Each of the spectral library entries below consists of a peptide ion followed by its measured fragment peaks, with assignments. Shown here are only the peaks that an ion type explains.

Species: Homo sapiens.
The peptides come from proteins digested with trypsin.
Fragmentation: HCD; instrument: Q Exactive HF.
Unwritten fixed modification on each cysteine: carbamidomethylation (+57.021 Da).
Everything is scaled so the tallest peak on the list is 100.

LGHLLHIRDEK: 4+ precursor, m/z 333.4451
• 129.103 / 88 y1-H2O
• 130.087 / 55 y1-NH3
• 147.113 / 55 y1
• 258.145 / 100 y2-H2O
• 276.156 / 46 y2
• 308.172 / 87 b3
• 364.238 / 25 internal HLL
• 399.217 / 73 y6++
• 406.564 / 30 y10+++
• 455.759 / 35 y7++
• 512.304 / 31 y8++
• 522.280 / 30 internal HIRD
• 660.366 / 60 y5
• 797.428 / 42 y6
ID confidence: 0.99